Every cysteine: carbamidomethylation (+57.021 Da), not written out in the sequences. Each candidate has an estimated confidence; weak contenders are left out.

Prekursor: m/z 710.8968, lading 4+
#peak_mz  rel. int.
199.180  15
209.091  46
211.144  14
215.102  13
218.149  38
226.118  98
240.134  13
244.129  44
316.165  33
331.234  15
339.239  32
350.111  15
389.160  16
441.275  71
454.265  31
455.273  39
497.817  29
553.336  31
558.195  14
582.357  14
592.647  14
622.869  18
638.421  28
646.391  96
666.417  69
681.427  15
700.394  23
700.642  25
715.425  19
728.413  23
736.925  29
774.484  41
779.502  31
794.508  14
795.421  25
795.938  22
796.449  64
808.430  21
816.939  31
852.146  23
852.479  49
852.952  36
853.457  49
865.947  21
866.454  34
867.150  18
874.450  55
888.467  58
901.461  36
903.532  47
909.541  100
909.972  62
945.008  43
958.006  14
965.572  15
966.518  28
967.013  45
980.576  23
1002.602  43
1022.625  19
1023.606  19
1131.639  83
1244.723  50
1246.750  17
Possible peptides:
- DKPLKDVIIADCGK(carb)IEVEKPFAIAK	confident, 99%
Mods: carbamylation on K14 | Elemental formula: C128H214N32O38S | Cleavages seen: 17 of 24
Matched peaks:
y2: 218.149
y3: 331.234
y6: 646.391
y7: 774.484
y8: 903.532
y9: 1002.602
y10: 1131.639
y11: 1244.723
y11^2: 622.869
y13^2: 736.925
y14^2: 816.939
y15^2: 874.450
y16^2: 909.972
y17^2: 966.518
b2: 244.129
b4: 454.265
b5: 582.357
b7: 796.449
b8: 909.541
b8^2: 455.273
b9: 1022.625
y13-17^2: 728.413
y14-17^2: 808.430
y15-17^2: 865.947
y16-17^2: 901.461
y17-17^2: 958.006
b2-18: 226.118
internal PL: 211.144
internal DV: 215.102
internal PFA: 316.165
internal KPL: 339.239
internal CGK(carb): 389.160
internal PLKDV: 553.336
internal PLKDVI: 666.417
y15-17^2+i: 866.454
y17^2+i: 967.013

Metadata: The sample analysed here came from Homo sapiens. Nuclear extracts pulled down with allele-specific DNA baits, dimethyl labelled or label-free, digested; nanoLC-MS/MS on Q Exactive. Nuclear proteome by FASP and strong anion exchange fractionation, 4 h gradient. The sample: strain: LoVo. Proteins were digested with trypsin. The experiment used HCD for fragmentation.